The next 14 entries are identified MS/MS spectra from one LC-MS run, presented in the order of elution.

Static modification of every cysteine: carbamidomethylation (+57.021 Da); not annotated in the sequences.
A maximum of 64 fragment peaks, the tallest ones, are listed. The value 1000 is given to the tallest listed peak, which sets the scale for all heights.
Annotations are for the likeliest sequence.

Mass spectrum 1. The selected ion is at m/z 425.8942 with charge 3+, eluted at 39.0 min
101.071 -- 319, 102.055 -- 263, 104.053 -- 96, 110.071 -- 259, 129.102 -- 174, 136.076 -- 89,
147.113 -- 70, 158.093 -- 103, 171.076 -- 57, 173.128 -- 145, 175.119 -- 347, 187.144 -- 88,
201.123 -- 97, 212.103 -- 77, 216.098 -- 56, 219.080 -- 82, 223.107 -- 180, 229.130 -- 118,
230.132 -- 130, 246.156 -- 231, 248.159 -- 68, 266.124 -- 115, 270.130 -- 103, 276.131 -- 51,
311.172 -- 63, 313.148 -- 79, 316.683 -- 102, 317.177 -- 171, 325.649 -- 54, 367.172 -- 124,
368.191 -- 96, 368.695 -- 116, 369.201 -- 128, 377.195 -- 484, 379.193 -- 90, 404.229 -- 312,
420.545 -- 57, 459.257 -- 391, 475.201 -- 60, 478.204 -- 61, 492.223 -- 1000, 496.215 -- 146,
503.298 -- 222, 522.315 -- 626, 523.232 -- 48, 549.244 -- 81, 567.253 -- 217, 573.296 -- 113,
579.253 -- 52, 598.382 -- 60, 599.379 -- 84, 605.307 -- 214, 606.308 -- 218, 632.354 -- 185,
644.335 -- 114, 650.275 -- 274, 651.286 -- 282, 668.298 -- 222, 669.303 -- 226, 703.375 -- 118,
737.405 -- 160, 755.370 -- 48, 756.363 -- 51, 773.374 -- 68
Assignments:
y1: 147.113
y2: 248.159
y4: 459.257
y4++: 230.132
y5: 573.296
y6: 644.335
y7: 773.374
b4: 404.229
b5: 503.298
b7: 703.375
y1-H2O: 129.102
y7-H2O: 755.370
b3-H2O++: 158.093
Imm-E: 102.055
Sequence: KGFAVEANPNTK, almost certain, 99%
Molecular formula: C56H90N16O18
Apparently also in the isolation window: AGHTEATIDMAR (3+), giving y1 175.119, y2 246.156, b3 266.124, b4 367.172, y3 377.195, y4 492.223, b5 496.215, b6 567.253, y5 605.307, b7 668.298

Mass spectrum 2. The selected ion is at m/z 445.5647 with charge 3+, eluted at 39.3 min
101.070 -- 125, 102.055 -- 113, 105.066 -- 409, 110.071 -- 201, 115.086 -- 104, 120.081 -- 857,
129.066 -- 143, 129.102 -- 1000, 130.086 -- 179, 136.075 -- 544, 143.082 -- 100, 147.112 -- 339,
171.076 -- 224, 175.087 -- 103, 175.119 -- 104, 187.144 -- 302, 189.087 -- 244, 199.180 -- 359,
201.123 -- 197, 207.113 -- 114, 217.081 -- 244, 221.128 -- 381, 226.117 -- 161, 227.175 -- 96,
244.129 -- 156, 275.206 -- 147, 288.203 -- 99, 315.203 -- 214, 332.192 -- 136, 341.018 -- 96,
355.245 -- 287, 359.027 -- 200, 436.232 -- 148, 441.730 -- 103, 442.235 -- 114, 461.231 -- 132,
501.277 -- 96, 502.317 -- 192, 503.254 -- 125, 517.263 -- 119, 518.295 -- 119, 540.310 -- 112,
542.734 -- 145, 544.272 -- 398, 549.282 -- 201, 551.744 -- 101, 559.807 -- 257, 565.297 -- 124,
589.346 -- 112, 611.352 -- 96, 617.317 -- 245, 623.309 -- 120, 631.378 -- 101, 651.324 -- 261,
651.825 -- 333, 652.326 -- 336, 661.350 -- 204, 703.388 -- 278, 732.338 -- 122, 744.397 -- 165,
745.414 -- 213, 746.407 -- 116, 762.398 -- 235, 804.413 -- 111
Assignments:
y1: 147.112
y3: 332.192
y4: 461.231
y6: 661.350
y7: 762.398
y10++: 559.807
y11++: 617.317
b2: 217.081
y1-H2O: 129.102
y1-NH3: 130.086
y2-NH3: 244.129
a2: 189.087
Imm-E: 102.055
Sequence: TDLDKTSLEANK, almost certain, 99%
Molecular formula: C55H95N15O23

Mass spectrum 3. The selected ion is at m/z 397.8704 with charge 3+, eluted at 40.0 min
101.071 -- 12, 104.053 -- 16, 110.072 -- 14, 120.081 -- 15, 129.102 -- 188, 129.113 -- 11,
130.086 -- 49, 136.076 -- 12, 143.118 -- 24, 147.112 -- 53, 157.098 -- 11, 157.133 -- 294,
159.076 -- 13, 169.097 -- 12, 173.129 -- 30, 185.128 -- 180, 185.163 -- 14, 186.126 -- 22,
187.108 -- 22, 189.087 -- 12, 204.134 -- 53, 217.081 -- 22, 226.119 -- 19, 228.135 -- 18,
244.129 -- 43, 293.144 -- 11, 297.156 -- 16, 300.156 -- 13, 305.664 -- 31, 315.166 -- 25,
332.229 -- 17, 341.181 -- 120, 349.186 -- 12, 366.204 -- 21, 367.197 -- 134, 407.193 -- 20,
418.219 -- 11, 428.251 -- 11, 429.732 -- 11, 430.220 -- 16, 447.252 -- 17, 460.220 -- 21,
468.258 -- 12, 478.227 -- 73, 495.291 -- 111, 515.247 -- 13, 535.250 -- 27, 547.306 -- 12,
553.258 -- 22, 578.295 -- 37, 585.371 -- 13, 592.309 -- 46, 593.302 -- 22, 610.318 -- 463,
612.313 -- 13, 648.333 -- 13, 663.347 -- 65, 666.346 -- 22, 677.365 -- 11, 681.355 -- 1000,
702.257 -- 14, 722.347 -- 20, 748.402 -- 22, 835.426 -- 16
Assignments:
y1: 147.112
y3: 332.229
y4: 447.252
y5: 578.295
y6: 677.365
y7: 748.402
b2: 217.081
b5: 515.247
y1-H2O: 129.102
y1-NH3: 130.086
y8-H2O++: 429.732
y8-NH3++: 430.220
a2: 189.087
Imm-Q: 101.071
Imm-M: 104.053
Sequence: TDVQAVMDGKK, highly likely, 85%
Molecular formula: C49H86N14O18S

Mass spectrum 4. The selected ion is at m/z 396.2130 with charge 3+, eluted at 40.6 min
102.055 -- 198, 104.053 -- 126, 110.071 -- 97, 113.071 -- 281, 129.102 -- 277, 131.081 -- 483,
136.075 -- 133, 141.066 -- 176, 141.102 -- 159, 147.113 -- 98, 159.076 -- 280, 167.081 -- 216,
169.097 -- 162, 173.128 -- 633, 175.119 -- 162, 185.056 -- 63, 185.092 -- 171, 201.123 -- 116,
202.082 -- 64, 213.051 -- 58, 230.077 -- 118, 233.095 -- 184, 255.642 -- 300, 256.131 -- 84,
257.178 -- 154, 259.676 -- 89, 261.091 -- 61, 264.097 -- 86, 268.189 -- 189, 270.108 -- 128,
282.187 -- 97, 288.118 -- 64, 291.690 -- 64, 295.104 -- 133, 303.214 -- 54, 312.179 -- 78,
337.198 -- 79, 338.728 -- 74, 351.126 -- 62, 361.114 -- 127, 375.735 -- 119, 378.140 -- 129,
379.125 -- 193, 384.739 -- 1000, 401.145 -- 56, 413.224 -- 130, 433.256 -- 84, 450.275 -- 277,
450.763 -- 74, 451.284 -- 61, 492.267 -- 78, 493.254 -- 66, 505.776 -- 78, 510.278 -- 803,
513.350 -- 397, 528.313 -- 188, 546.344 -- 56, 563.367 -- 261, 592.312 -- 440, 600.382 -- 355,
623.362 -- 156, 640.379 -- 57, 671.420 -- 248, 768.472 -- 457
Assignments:
y1: 147.113
y2: 303.214
y4: 513.350
y4++: 257.178
y5: 600.382
y6: 671.420
y7: 768.472
y7++: 384.739
b2: 159.076
b3: 288.118
y1-H2O: 129.102
y5-H2O++: 291.690
y7-H2O++: 375.735
y9-H2O++: 505.776
b2-H2O: 141.066
b3-H2O: 270.108
b4-H2O: 401.145
a2: 131.081
PAS internal: 256.131
Imm-E: 102.055
Imm-M: 104.053
Sequence: GTEMPASPIRK, almost certain, 99%
Molecular formula: C50H87N15O16S
Apparently also in the isolation window: KAHLILPTHR (3+), giving y1 175.119, y2 312.179, b3 337.198, y3 413.224, y4 510.278, b5 563.367, y5 623.362

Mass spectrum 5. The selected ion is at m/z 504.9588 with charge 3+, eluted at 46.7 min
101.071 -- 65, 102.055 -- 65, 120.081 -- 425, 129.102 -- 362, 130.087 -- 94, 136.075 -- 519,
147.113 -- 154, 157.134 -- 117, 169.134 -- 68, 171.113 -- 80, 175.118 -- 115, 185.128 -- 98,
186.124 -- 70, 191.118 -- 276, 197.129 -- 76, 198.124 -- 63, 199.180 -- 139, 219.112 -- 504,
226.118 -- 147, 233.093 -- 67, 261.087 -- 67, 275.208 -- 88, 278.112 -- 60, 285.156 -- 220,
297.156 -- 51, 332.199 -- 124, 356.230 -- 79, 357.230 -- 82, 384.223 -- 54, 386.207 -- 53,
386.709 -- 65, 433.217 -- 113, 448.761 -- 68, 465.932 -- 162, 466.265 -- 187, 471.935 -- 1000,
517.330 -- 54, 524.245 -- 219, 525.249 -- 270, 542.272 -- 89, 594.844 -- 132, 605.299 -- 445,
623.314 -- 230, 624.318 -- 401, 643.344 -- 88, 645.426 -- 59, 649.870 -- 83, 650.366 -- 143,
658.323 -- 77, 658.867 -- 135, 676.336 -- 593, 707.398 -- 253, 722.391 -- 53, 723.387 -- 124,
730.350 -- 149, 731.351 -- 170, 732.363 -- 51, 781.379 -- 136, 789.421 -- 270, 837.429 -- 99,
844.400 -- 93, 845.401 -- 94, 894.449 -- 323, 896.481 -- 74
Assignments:
y1: 147.113
y2: 275.208
y4: 517.330
y5: 645.426
y10++: 594.844
y11++: 658.867
y12++: 707.398
y12+++: 471.935
b2: 197.129
y1-H2O: 129.102
y1-NH3: 130.087
y11-H2O++: 649.870
y11-NH3++: 650.366
a2: 169.134
Imm-Q: 101.071
Imm-E: 102.055
Sequence: VPQATELEKLEKK, highly likely, 90%
Molecular formula: C67H117N17O22
Apparently also in the isolation window: IGNVVGYER (2+), giving b2 171.113, y1 175.118, b3 285.156, b4 384.223, y4 524.245, y5 623.314

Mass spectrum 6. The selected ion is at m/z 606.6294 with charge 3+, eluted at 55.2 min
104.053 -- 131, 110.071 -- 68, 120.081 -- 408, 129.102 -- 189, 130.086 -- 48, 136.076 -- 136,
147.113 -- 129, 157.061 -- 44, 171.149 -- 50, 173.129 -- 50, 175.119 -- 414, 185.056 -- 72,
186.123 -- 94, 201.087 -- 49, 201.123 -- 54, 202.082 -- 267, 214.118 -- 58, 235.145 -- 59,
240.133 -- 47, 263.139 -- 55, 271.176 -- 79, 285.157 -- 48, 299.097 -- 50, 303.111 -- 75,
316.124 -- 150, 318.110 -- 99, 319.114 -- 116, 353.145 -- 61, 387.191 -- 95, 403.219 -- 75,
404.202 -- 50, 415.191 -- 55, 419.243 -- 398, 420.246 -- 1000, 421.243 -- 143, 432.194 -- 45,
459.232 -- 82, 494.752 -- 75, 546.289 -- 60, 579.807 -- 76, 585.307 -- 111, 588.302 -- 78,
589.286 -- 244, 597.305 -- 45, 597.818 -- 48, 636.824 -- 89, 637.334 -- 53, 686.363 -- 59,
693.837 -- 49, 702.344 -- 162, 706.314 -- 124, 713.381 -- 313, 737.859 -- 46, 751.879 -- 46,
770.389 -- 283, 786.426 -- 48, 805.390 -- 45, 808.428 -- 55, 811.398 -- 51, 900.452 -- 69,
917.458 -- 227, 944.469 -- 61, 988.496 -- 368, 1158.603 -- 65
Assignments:
y1: 175.119
y5: 585.307
y7: 770.389
y8: 917.458
y8++: 459.232
y9: 988.496
y9++: 494.752
y11: 1158.603
y11++: 579.807
y12++: 636.824
y13++: 702.344
y14++: 751.879
b2: 202.082
b3: 316.124
b4: 415.191
y13-NH3++: 693.837
b2-NH3: 185.056
b3-NH3: 299.097
NV-CO internal: 186.123
NV internal: 214.118
NGI internal: 285.157
MNG internal: 303.111
Imm-M: 104.053
Imm-H: 110.071
Imm-F: 120.081
Sequence: SNNVMNGIAFGQSSHVR, almost certain, 99%
Molecular formula: C75H120N26O25S

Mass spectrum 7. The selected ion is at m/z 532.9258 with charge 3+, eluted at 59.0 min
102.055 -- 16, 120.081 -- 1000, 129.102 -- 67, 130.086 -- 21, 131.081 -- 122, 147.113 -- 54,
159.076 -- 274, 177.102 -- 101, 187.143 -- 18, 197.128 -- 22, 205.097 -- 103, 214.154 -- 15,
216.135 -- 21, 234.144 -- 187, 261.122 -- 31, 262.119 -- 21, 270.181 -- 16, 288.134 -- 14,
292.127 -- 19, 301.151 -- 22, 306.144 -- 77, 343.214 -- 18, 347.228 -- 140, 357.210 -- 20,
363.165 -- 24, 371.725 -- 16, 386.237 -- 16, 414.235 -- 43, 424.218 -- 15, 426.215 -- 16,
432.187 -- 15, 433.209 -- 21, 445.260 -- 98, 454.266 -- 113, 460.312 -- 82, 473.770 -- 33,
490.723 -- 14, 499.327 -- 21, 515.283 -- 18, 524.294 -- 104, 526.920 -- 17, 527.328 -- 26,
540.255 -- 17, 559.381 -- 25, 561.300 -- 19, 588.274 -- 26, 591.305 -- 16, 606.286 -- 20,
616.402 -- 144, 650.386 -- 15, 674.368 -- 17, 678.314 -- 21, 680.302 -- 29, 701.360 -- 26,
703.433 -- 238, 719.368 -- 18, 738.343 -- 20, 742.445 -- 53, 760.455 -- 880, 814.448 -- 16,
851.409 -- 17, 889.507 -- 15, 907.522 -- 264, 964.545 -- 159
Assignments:
y5: 680.302
y7++: 433.209
y8++: 490.723
y9++: 540.255
y11++: 678.314
a2: 214.154
precursor-H2O+++: 526.920
DGK internal: 301.151
Imm-E: 102.055
Imm-F: 120.081
Sequence: QIFEVDGKFDNER, highly likely, 90%
Molecular formula: C70H105N19O24
Apparently also in the isolation window: TGFGSGVIISK (2+), giving y1 147.113, b2 159.076, y2 234.144, b3 306.144, y3 347.228, b4 363.165, y4 460.312, y5 559.381, b7 606.286, y6 616.402, y7 703.433, b8 719.368, y8 760.455, y9 907.522, y10 964.545

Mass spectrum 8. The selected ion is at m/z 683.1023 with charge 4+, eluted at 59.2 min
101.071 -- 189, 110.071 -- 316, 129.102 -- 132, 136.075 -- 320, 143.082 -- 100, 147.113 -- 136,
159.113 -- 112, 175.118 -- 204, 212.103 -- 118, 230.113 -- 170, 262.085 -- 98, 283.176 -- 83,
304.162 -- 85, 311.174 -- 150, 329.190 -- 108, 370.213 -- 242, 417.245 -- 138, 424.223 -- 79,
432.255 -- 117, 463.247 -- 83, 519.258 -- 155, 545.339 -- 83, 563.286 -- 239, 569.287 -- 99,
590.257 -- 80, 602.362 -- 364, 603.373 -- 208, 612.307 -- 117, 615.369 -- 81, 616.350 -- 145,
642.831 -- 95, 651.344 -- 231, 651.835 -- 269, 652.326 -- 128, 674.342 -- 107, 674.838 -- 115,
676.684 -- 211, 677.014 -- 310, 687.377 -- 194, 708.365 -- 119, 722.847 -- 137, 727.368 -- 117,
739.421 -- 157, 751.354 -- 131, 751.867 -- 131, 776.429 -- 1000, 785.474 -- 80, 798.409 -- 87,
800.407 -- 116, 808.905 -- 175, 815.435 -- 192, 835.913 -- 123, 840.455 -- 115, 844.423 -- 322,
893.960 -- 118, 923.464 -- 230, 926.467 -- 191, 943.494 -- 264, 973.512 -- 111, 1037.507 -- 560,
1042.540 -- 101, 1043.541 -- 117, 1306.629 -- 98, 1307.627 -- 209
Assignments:
y1: 147.113
y6: 687.377
y7: 815.435
y8: 943.494
b9: 1043.541
b12++: 708.365
b14++: 808.905
b15++: 844.423
b15+++: 563.286
b16++: 893.960
y1-H2O: 129.102
y7-NH3: 798.409
y8-NH3: 926.467
b15-NH3++: 835.913
Imm-Q: 101.071
Sequence: LRSQLSDKDMQLSNAVQQANNLQK, highly likely, 90%
Molecular formula: C112H193N37O40S
Apparently also in the isolation window: LLDRNDLYSSEHGIGSIR (3+), giving y1 175.118, y4 432.255, y5 545.339, y6 602.362, b6 727.368, y7 739.421, b7 840.455, b11 1306.629

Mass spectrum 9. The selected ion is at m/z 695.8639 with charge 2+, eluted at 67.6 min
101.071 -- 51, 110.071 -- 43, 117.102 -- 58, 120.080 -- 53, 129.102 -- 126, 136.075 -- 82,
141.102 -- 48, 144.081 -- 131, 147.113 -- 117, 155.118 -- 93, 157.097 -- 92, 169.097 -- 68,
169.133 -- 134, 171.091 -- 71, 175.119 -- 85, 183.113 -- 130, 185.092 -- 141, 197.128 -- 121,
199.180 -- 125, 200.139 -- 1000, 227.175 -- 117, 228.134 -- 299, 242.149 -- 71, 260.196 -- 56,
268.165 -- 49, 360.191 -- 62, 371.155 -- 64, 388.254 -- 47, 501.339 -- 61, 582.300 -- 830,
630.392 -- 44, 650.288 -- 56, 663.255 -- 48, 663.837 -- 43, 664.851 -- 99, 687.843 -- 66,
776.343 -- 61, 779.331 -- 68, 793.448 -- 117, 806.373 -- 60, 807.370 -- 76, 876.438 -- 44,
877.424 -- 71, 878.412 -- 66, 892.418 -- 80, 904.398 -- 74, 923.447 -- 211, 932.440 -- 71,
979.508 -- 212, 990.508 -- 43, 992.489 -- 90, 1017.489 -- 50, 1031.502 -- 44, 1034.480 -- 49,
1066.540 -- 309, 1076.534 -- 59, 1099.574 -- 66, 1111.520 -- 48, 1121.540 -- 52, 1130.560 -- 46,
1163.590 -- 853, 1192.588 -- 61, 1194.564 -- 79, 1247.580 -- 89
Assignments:
y1: 147.113
y2: 260.196
y3: 388.254
y4: 501.339
y6: 793.448
y8: 979.508
y9: 1066.540
y10: 1163.590
y10++: 582.300
b2: 228.134
y1-H2O: 129.102
a2: 200.139
PS-CO internal: 157.097
PS internal: 185.092
LQ internal: 242.149
PSGE internal: 371.155
Imm-Q: 101.071
Imm-Y: 136.075
Sequence: NLPSGEYELQLK, almost certain, 99%
Molecular formula: C62H99N15O21

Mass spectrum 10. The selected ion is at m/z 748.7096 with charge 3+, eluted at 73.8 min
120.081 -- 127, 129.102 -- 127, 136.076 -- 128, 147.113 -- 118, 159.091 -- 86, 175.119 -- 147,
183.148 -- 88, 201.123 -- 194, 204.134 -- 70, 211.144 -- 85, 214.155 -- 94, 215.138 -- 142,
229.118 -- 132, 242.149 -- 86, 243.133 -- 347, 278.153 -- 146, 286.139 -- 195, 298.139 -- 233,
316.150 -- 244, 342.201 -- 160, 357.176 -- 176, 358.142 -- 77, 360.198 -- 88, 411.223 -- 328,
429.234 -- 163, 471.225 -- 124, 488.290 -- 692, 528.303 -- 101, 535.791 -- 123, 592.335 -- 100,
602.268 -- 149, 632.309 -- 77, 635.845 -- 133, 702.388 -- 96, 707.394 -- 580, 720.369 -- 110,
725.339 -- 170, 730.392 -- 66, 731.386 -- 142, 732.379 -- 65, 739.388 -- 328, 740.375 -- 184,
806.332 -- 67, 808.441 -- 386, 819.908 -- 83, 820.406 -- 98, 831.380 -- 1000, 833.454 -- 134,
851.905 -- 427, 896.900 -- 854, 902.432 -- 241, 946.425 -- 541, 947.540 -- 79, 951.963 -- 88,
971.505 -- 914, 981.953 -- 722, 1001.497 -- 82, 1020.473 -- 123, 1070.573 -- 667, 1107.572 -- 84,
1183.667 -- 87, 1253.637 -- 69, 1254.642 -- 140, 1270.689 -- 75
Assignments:
y1: 175.119
y6: 702.388
y15++: 851.905
y16++: 902.432
y17++: 951.963
y18++: 1001.497
b2: 243.133
b3: 342.201
y15-CH4SO++: 819.908
a2: 215.138
y15-CH4SO++ iso1: 820.406
Sequence: LEVVTPEENM(+15.99)GDVIGDLNKR, highly likely, 90%
Molecular formula: C94H158N26O35S

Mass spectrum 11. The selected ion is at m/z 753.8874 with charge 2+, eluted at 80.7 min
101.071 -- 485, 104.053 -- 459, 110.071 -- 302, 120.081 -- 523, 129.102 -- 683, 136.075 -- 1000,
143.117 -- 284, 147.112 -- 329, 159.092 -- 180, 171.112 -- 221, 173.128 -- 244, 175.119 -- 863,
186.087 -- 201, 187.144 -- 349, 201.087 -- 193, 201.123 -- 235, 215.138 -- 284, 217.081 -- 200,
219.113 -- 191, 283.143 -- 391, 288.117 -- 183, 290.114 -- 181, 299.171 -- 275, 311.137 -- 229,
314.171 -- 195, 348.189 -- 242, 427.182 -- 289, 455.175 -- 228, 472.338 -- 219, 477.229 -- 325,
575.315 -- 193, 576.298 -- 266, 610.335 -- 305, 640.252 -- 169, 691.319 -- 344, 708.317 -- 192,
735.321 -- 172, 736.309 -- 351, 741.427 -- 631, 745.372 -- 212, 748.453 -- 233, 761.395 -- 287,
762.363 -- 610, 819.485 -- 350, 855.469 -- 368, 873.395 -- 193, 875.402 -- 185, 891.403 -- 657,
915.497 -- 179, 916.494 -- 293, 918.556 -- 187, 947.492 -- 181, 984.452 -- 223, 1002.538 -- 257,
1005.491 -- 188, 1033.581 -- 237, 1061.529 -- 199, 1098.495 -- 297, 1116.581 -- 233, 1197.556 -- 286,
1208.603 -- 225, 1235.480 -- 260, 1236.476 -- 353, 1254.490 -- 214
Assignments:
y1: 147.112
y6: 575.315
y7: 761.395
y9: 947.492
y10: 1061.529
y11: 1208.603
b2: 171.112
b3: 299.171
y1-H2O: 129.102
y2-NH3: 201.123
a2: 143.117
precursor-NH3++: 745.372
Imm-Q: 101.071
Imm-F: 120.081
Imm-W: 159.092
Sequence: GLQFNSVWSVGNAK, almost certain, 99%
Molecular formula: C68H103N19O20
Apparently also in the isolation window: YDTM(+15.99)HGQFNGSIEADVENSK (3+), giving y3 348.189, y4 477.229, y5 576.298, y6 691.319, y7 762.363, y8 891.403, b11 1254.490

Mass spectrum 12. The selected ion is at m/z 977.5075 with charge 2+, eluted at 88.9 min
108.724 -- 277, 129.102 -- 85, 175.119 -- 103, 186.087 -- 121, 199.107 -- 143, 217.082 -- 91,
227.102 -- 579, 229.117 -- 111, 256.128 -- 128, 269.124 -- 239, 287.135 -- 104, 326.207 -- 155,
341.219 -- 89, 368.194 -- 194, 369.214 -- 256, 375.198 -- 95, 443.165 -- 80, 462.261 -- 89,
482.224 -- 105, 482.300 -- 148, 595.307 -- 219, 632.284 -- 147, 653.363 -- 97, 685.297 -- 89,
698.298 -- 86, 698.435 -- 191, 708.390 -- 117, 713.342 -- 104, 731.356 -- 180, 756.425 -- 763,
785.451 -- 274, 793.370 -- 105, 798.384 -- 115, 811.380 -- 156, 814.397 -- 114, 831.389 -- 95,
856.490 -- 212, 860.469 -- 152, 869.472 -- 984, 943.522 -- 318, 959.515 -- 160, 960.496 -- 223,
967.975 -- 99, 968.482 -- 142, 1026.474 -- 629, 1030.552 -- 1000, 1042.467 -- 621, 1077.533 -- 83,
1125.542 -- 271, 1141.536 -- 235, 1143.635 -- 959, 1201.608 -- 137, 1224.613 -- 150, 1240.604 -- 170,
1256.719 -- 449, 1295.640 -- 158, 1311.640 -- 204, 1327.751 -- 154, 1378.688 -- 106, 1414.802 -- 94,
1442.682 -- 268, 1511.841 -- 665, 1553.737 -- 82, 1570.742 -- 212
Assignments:
y1: 175.119
y3: 375.198
y7: 785.451
y8: 856.490
y9: 943.522
y10: 1030.552
y11: 1143.635
y12: 1256.719
y13: 1327.751
y15: 1511.841
y15++: 756.425
y17++: 869.472
b2: 217.082
b7: 698.298
b8: 811.380
y2-NH3: 287.135
y17-H2O++: 860.469
b8-H2O: 793.370
EP-CO internal: 199.107
EP internal: 227.102
PSA internal: 256.128
PSAI internal: 369.214
PEPSA internal: 482.224
PSAII internal: 482.300
PEPSAI internal: 595.307
Sequence: SEPEPSAIISSASPILAER, almost certain, 99%
Molecular formula: C84H140N22O31
Apparently also in the isolation window: NATVQMAVVPM(+15.99)LCGSSFK (2+), giving b2 186.087, y6 685.297, y7 798.384, y9 1042.467, y10 1141.536, y11 1240.604, y12 1311.640, y13 1442.682, y14 1570.742

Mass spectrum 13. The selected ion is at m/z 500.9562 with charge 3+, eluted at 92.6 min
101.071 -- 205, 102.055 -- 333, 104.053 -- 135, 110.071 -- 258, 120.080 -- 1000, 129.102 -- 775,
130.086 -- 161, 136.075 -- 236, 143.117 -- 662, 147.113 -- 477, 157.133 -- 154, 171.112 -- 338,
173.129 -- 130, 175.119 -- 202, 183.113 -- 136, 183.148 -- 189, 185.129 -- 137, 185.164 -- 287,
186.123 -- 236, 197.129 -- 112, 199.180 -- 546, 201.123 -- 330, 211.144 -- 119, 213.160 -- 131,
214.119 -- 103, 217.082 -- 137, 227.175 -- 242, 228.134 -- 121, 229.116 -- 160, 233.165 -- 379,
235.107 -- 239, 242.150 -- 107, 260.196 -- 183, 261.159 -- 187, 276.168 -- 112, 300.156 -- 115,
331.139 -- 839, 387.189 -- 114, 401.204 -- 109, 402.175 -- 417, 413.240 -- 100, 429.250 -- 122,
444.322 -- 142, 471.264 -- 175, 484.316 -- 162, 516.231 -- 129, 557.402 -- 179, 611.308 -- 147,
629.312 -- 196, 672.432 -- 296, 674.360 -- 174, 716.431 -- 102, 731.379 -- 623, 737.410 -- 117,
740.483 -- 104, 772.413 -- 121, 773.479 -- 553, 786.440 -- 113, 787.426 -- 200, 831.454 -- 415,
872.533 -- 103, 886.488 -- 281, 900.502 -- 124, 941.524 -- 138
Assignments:
y1: 147.113
y2: 260.196
y4: 444.322
y5: 557.402
y6: 672.432
y7: 773.479
y8: 872.533
b2: 227.175
b6: 629.312
y1-H2O: 129.102
y1-NH3: 130.086
b6-H2O: 611.308
a2: 199.180
DLA internal: 300.156
IGTD internal: 387.189
TDLA internal: 401.204
DLAL internal: 413.240
Imm-E: 102.055
Sequence: IIGTDEVTDLALIK, almost certain, 99%
Molecular formula: C67H117N15O23

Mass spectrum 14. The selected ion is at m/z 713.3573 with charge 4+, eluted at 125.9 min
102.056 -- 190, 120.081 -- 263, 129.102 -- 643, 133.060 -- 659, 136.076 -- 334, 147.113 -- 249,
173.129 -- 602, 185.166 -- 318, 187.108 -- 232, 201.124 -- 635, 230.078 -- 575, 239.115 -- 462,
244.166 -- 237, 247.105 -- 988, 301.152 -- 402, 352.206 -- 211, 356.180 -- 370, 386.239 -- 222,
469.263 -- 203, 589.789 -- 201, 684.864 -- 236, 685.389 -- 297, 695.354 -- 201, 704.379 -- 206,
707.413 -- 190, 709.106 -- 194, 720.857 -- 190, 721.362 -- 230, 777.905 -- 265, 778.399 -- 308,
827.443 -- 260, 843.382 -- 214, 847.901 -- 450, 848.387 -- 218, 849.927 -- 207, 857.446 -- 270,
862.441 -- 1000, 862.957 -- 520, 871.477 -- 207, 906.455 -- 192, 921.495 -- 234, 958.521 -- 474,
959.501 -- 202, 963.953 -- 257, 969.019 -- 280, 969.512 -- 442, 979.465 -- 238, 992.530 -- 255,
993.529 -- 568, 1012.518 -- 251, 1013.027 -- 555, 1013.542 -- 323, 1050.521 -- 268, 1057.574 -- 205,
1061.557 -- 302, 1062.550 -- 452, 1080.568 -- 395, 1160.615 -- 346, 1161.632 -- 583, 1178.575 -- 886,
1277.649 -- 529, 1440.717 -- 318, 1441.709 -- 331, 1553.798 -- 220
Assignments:
y1: 147.113
y7: 871.477
y8: 958.521
y9: 1057.574
y12++: 684.864
b2: 239.115
b15++: 847.901
y1-H2O: 129.102
y19-NH3++: 1061.557
precursor-NH3++++: 709.106
Imm-E: 102.056
Imm-F: 120.081
Sequence: THLCEAAEKLAEEPDVVSAFHQLQK, highly likely, 90%
Molecular formula: C124H196N34O41S

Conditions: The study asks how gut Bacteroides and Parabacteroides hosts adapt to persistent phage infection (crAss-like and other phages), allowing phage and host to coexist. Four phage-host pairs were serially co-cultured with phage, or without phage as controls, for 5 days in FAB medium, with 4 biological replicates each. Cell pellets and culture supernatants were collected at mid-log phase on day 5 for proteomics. The digest was prepared with trypsin. Note that the data were acquired on Orbitrap Exploris 480 with HCD fragmentation.